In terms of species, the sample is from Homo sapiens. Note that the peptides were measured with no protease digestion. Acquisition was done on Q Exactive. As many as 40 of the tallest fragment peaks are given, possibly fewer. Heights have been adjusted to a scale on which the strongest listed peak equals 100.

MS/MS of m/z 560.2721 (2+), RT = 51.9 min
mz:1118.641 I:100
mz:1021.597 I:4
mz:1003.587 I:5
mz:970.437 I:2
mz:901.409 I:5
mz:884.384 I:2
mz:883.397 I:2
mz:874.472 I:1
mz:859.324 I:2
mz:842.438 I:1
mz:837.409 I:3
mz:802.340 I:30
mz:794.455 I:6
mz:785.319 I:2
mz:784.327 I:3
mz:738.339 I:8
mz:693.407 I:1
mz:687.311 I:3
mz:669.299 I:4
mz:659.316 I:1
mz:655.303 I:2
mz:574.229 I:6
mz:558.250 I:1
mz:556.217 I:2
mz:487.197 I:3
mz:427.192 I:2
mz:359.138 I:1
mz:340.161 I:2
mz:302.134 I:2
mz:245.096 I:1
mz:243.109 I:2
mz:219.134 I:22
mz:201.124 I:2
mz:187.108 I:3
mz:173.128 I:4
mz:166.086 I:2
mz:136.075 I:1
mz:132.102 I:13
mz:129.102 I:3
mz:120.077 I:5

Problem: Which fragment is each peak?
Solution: 132.102 -> y1 +L; 219.134 -> y2 +S; 245.096 -> b2 +M[Oxidation]P; 359.138 -> b3 +N; 487.197 -> b4 +Q; 574.229 -> b5 +S; 687.311 -> b6 +I; 802.340 -> b7 +D; 901.409 -> b8 +V; 201.124 -> y2-H2O; 556.217 -> b5-H2O; 669.299 -> b6-H2O; 738.339 -> b7-CH4SO; 784.327 -> b7-H2O; 785.319 -> b7-NH3; 837.409 -> b8-CH4SO; 883.397 -> b8-H2O; 884.384 -> b8-NH3; 970.437 -> b9-H2O; 659.316 -> a6; 302.134 -> int. DVS; 340.161 -> int. PNQ; 427.192 -> int. PNQS; 655.303 -> int. PNQSID

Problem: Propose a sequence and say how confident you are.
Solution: M[Oxidation]PNQSIDVSL (99%)

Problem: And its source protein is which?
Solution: AP-2 complex subunit beta (AP2B1, P63010), residues 777 to 786.

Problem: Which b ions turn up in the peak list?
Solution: b2, b3, b4, b5, b6, b7 and b8.

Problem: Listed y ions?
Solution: y1 and y2.

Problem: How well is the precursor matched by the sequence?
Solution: The calculated m/z equals 560.2712; accordingly, the error equals +1.7 ppm.